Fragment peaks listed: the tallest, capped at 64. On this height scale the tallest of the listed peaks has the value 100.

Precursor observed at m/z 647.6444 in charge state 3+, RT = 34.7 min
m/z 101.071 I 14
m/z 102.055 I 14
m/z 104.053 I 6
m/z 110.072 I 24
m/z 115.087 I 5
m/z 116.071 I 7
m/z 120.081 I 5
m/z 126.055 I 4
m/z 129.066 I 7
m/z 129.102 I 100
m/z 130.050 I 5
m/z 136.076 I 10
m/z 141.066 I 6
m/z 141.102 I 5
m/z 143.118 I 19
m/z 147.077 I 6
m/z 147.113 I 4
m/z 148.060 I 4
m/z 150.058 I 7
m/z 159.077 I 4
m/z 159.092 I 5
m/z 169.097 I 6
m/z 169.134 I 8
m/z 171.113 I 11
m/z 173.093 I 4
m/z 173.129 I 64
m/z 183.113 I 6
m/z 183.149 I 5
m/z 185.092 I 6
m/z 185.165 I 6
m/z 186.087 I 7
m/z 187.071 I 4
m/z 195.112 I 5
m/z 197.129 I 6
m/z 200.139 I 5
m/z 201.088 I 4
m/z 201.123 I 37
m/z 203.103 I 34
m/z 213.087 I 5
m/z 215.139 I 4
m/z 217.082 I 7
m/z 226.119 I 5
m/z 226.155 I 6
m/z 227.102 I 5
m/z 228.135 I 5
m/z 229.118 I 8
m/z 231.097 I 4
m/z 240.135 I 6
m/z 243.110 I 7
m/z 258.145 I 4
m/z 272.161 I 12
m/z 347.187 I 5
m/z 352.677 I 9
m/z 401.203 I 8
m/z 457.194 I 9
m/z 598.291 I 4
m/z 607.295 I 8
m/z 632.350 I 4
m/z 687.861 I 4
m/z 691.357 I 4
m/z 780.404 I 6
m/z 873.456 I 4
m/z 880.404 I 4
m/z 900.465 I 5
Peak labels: y1 +M (150.058); b6^2 (347.187); b2-18 (226.119); b2-17 (227.102); immonium Q (101.071); immonium E (102.055); immonium M (104.053); immonium H (110.072)
Top candidate: KDAQLHLDDAVRGQEDM (confidence 0.60)
Measured neutral mass: 1939.911 Da

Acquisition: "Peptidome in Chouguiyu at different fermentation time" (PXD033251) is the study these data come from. Sample species: Siniperca chuatsi. Sample details: material: fermented fish (Chouguiyu); treatment: spontaneous fermentation; time: 8 days fermentation; extract: peptide extract (0.01 M HCl, ethanol deproteinised). The analysis was done without digesting the sample with a protease. Spectra were recorded on Q Exactive HF using HCD fragmentation.